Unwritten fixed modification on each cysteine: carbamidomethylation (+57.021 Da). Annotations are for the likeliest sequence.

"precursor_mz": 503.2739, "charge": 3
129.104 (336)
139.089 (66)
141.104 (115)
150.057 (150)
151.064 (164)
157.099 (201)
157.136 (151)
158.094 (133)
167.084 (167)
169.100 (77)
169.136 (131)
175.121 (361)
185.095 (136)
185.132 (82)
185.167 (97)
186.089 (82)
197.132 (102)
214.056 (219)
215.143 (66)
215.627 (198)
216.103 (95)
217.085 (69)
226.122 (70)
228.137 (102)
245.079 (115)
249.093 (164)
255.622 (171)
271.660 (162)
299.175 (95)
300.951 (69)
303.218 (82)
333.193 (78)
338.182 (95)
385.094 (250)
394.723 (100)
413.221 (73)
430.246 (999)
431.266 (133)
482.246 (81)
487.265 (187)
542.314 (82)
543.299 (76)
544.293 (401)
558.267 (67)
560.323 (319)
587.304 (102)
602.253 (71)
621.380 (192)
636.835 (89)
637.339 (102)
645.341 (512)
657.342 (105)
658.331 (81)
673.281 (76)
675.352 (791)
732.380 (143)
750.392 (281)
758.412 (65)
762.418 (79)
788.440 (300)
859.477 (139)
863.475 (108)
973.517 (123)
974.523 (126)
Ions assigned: y1-NH3 (158.094) | y1 (175.121) | y4(2+) (215.627) | y3 (333.193) | y4-NH3 (413.221) | y4 (430.246) | y5 (544.293) | y6 (645.341) | b7-H2O (732.380) | b7 (750.392) | b8 (863.475)
Potential peptides:
1. KAQFTSSITNPSAR (confidence 0.90)
Chemical formula: C64H106N20O22 | Calculated monoisotopic mass: 1506.7791 Da | Explained intensity: 31% | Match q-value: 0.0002 | Observed mass: 1506.800 Da | Residues whose order the peaks leave open: K1-S7, S12-A13
Probably mixed in: TM[Oxidation]DENKDALNALDEQKR/4 at m/z 502.50, with b2 (249.093) | y2 (303.218) | y4 (560.323) | y5 (675.352) | y6 (788.440) | y7 (859.477) | y8 (973.517)

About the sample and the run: The sample: material: bacterial cells; medium: meat simulation medium; time: exponential growth phase. The digest was prepared with trypsin. Tandem mass spectra were obtained on Q Exactive HF-X by means of HCD fragmentation.